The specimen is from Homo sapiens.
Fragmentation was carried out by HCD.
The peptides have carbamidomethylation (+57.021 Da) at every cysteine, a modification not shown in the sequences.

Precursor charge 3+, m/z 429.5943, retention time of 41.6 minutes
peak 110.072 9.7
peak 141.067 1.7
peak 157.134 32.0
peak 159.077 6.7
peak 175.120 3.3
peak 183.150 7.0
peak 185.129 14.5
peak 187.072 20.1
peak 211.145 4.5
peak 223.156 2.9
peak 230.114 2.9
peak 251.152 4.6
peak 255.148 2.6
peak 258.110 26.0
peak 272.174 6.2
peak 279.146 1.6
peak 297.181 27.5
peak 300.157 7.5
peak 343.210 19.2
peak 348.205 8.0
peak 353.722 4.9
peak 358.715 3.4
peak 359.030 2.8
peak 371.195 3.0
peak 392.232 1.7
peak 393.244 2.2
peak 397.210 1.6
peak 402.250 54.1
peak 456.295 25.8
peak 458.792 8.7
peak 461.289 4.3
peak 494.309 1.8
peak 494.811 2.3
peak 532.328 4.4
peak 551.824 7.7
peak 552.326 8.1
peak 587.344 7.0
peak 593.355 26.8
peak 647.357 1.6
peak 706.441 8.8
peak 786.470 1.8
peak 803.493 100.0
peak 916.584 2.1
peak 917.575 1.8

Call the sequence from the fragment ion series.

Neutral mass 1285.761 Da (precursor m/z 429.5943, 3+).

From the C-terminus, the y series, with water plus one proton (19.018) as its origin:
y1 175.120: +156.102 = R
y2 272.174: +97.054 = P
y3 343.210: +71.036 = A
y4 456.295: +113.085 = L/I
y5 593.355: +137.060 = H
y6 706.441: +113.086 = L/I
y7 803.493: +97.052 = P
y8 916.584: +113.091 = L/I
From the end of the y ladder to the whole peptide (MH+): 370.18 = a gap (residues unknown)

In the b series, reading runs from the N-terminus and begins at a proton (1.007):
b2 185.129: +184.122 = a gap that may be A + L/I (this step gives no order)
b3 300.157: +115.028 = D
b4 371.195: +71.038 = A

Combined: <184.122>DALPLHLAPR. These steps give only the mass of each gap. I and L are not distinguished.

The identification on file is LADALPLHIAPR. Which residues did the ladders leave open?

- LA: calculated 184.121, observed 184.122
Its calculated mass is 1285.751 Da, and the precursor gives 1285.761.

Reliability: 99%
Fragment ions: 803.493 (y7) | 402.250 (y7(2+)) | 157.134 (a2) | 297.181 (y5(2+)) | 593.355 (y5) | 258.110 (int(ADA)) | 456.295 (y4) | 187.072 (int(AD)) | 343.210 (y3) | 185.129 (b2) | 110.072 (imm. H) | 706.441 (y6) | 458.792 (y8(2+)) | 552.326 (y10(2+) iso1) | 348.205 (int(PLH)) | 551.824 (y10(2+)) | 300.157 (b3) | 183.150 (int(LP-28)) | 587.344 (y11(2+)) | 159.077 (int(AD-28)) | 272.174 (y2) | 353.722 (y6(2+)) | 251.152 (int(LH)) | 211.145 (int(LP)) | 532.328 (int(PLHIA)) | 461.289 (int(LPLH)) | 175.120 (y1) | 371.195 (b4) | 223.156 (int(LH-28)) | 255.148 (y2-17) | 916.584 (y8) | 786.470 (y7-17) | 494.309 (y9(2+)) | 397.210 (int(DALP))